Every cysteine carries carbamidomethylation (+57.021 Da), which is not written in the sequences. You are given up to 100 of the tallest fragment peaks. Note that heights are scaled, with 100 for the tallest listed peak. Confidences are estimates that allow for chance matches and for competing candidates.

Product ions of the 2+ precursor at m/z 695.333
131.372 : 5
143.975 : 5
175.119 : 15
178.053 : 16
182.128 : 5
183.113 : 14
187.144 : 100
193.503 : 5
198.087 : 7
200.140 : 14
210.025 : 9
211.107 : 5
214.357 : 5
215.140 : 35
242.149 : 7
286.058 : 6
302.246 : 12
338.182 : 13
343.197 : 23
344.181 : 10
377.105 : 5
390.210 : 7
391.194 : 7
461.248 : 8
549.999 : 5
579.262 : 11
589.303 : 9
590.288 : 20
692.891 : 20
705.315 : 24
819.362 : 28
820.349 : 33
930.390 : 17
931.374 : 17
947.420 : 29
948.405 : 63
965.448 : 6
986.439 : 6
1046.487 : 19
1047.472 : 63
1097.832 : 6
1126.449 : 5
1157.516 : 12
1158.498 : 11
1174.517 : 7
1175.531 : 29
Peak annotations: y1 +R 175.119, y3 +SQ 390.210, y4 +A 461.248, y5 +Q(deam) 590.288, y6 +D 705.315, y7 +N(deam) 820.349, y8 +Q 948.405, y9 +V 1047.472, y10 +Q 1175.531, b2 +TL 215.140, b3 +Q 343.197, y8-H2O 930.390, y8-NH3 931.374, y10-H2O 1157.516, y10-NH3 1158.498, y10-H2O++ 579.262, a2 187.144, int. LQ 242.149
Proposed sequence: TLQVQN(deam)DQ(deam)ASQR
How sure: 0.50
Also possible: TLQVQ(deam)NDQ(deam)ASQR (prob. 0.40)

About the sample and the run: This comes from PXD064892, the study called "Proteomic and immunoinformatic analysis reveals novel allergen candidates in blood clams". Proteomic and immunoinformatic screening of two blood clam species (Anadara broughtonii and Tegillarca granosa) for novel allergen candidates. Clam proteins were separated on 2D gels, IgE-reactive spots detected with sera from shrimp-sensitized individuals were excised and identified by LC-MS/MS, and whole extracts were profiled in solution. The peptides come from proteins digested with trypsin. Spectra from Orbitrap Exploris 240.